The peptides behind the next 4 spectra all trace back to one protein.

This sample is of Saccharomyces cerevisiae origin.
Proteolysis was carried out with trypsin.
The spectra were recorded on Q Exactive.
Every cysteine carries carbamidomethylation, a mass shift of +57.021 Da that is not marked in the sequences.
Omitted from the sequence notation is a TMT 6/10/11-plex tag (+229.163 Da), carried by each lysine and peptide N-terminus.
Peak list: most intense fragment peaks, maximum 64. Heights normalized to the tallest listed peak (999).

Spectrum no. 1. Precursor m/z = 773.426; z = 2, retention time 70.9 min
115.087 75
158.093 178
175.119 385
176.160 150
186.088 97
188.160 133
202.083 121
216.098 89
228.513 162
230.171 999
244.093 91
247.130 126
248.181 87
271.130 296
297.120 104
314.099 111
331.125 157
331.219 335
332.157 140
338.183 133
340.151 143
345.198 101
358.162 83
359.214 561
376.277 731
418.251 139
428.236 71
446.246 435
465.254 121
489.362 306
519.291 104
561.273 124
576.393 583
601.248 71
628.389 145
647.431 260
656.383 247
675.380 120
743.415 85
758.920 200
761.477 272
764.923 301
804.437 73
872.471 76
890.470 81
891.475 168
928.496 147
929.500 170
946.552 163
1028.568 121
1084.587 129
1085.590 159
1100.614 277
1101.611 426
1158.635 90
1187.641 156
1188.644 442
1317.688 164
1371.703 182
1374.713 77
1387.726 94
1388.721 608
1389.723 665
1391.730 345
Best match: ESPISQGVGLSSR
Posterior probability: 99%
Annotation:
115.087 75 unknown
158.093 178 y1-17
175.119 385 y1
176.160 150 unknown
186.088 97 unknown
188.160 133 unknown
202.083 121 unknown
216.098 89 unknown
228.513 162 unknown
230.171 999 tag ion
244.093 91 unknown
247.130 126 unknown
248.181 87 unknown
271.130 296 unknown
297.120 104 unknown
314.099 111 unknown
331.125 157 unknown
331.219 335 a1
332.157 140 y3-17
338.183 133 unknown
340.151 143 unknown
345.198 101 unknown
358.162 83 unknown
359.214 561 b1
376.277 731 unknown
418.251 139 a2
428.236 71 b2-18
446.246 435 b2
465.254 121 unknown
489.362 306 unknown
519.291 104 y5
561.273 124 unknown
576.393 583 unknown
601.248 71 unknown
628.389 145 a4
647.431 260 unknown
656.383 247 b4
675.380 120 y7
743.415 85 b5
758.920 200 unknown
761.477 272 unknown
764.923 301 unknown
804.437 73 unknown
872.471 76 unknown
890.470 81 y9
891.475 168 unknown
928.496 147 b7
929.500 170 b7+i
946.552 163 unknown
1028.568 121 unknown
1084.587 129 b9
1085.590 159 b9+i
1100.614 277 y11
1101.611 426 unknown
1158.635 90 unknown
1187.641 156 y12
1188.644 442 unknown
1317.688 164 unknown
1371.703 182 unknown
1374.713 77 unknown
1387.726 94 unknown
1388.721 608 unknown
1389.723 665 unknown
1391.730 345 unknown

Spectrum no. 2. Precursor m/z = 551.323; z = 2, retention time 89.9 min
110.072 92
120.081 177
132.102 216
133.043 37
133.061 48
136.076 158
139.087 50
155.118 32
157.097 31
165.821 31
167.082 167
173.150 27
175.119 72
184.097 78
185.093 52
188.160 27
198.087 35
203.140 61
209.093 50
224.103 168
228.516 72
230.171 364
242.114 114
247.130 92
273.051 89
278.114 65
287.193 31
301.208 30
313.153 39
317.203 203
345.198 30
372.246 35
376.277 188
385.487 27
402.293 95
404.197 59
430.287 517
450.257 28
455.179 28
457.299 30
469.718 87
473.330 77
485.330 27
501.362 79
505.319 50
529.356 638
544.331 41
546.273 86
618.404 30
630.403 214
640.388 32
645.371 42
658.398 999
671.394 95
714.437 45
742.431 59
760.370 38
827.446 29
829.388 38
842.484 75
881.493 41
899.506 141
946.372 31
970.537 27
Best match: SIVEPSGAL
Posterior probability: 99%
Annotation:
110.072 92 unknown
120.081 177 unknown
132.102 216 y1
133.043 37 unknown
133.061 48 unknown
136.076 158 unknown
139.087 50 unknown
155.118 32 unknown
157.097 31 int PS-28
165.821 31 unknown
167.082 167 int PS-18
173.150 27 unknown
175.119 72 unknown
184.097 78 unknown
185.093 52 int PS
188.160 27 unknown
198.087 35 unknown
203.140 61 y2
209.093 50 unknown
224.103 168 int PSG-18
228.516 72 unknown
230.171 364 tag ion
242.114 114 int PSG
247.130 92 unknown
273.051 89 unknown
278.114 65 unknown
287.193 31 unknown
301.208 30 unknown
313.153 39 int PSGA
317.203 203 b1
345.198 30 unknown
372.246 35 unknown
376.277 188 unknown
385.487 27 unknown
402.293 95 a2
404.197 59 unknown
430.287 517 b2
450.257 28 unknown
455.179 28 unknown
457.299 30 unknown
469.718 87 unknown
473.330 77 unknown
485.330 27 unknown
501.362 79 a3
505.319 50 unknown
529.356 638 b3
544.331 41 unknown
546.273 86 unknown
618.404 30 unknown
630.403 214 a4
640.388 32 b4-18
645.371 42 unknown
658.398 999 b4
671.394 95 unknown
714.437 45 unknown
742.431 59 unknown
760.370 38 unknown
827.446 29 unknown
829.388 38 unknown
842.484 75 b6
881.493 41 b7-18
899.506 141 b7
946.372 31 unknown
970.537 27 b8

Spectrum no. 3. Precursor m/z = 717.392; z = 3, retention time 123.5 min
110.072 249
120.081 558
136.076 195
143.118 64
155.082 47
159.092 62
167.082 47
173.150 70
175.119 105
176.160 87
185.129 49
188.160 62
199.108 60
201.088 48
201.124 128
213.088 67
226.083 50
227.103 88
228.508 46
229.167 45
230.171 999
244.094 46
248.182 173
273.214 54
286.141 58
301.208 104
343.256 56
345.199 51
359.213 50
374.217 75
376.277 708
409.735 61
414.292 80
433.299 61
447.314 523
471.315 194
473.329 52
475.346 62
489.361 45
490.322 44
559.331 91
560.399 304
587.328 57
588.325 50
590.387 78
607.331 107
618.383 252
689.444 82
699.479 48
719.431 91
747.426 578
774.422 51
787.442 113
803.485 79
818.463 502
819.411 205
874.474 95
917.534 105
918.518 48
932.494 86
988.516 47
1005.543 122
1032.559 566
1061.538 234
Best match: ALGFEAVDISDNELAK
Posterior probability: 99%
Annotation:
110.072 249 unknown
120.081 558 imm(F)
136.076 195 unknown
143.118 64 unknown
155.082 47 unknown
159.092 62 unknown
167.082 47 unknown
173.150 70 unknown
175.119 105 unknown
176.160 87 unknown
185.129 49 int LA
188.160 62 unknown
199.108 60 unknown
201.088 48 int EA
201.124 128 int IS
213.088 67 unknown
226.083 50 int NE-18
227.103 88 unknown
228.508 46 unknown
229.167 45 unknown
230.171 999 tag ion
244.094 46 int NE
248.182 173 unknown
273.214 54 a1
286.141 58 int AVD
301.208 104 b1
343.256 56 unknown
345.199 51 unknown
359.213 50 unknown
374.217 75 unknown
376.277 708 y1
409.735 61 unknown
414.292 80 b2
433.299 61 unknown
447.314 523 y2
471.315 194 b3
473.329 52 unknown
475.346 62 unknown
489.361 45 unknown
490.322 44 unknown
559.331 91 unknown
560.399 304 y3
587.328 57 unknown
588.325 50 unknown
590.387 78 a4
607.331 107 unknown
618.383 252 b4
689.444 82 y4
699.479 48 unknown
719.431 91 a5
747.426 578 b5
774.422 51 unknown
787.442 113 unknown
803.485 79 y5
818.463 502 b6
819.411 205 unknown
874.474 95 unknown
917.534 105 b7
918.518 48 y6
932.494 86 unknown
988.516 47 y7-17
1005.543 122 y7
1032.559 566 b8
1061.538 234 unknown

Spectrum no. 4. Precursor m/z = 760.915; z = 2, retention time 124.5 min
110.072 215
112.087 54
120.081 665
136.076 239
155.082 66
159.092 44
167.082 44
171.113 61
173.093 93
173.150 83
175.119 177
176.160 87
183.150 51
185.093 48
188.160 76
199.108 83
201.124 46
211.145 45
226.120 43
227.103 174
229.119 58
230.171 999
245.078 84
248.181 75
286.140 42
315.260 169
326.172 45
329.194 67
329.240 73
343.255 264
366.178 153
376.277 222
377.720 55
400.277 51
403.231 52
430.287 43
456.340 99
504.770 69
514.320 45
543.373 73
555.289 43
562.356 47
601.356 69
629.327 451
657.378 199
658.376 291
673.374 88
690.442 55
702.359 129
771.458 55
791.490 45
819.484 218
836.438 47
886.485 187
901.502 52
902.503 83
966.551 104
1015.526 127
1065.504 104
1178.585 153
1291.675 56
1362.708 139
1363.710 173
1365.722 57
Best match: IISFEFPERPG
Posterior probability: 99%
Annotation:
110.072 215 unknown
112.087 54 imm(R-17)
120.081 665 imm(F)
136.076 239 unknown
155.082 66 y2-18
159.092 44 unknown
167.082 44 unknown
171.113 61 unknown
173.093 93 y2
173.150 83 unknown
175.119 177 unknown
176.160 87 unknown
183.150 51 unknown
185.093 48 unknown
188.160 76 unknown
199.108 83 unknown
201.124 46 unknown
211.145 45 unknown
226.120 43 unknown
227.103 174 unknown
229.119 58 unknown
230.171 999 tag ion
245.078 84 unknown
248.181 75 unknown
286.140 42 unknown
315.260 169 a1
326.172 45 unknown
329.194 67 y3
329.240 73 unknown
343.255 264 b1
366.178 153 unknown
376.277 222 unknown
377.720 55 unknown
400.277 51 unknown
403.231 52 unknown
430.287 43 unknown
456.340 99 b2
504.770 69 unknown
514.320 45 unknown
543.373 73 b3
555.289 43 y5
562.356 47 unknown
601.356 69 unknown
629.327 451 unknown
657.378 199 unknown
658.376 291 unknown
673.374 88 unknown
690.442 55 b4
702.359 129 y6
771.458 55 unknown
791.490 45 a5
819.484 218 b5
836.438 47 unknown
886.485 187 unknown
901.502 52 unknown
902.503 83 unknown
966.551 104 b6
1015.526 127 unknown
1065.504 104 y9
1178.585 153 y10
1291.675 56 unknown
1362.708 139 unknown
1363.710 173 unknown
1365.722 57 unknown

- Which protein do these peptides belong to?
  Threonine dehydratase, mitochondrial (ILV1, P00927).

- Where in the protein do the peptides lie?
  ESPISQGVGLSSR (78-90), SIVEPSGAL (333-341), ALGFEAVDISDNELAK (463-478), IISFEFPERPG (496-506).

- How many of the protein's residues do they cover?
  49 of its 576 residues (9%).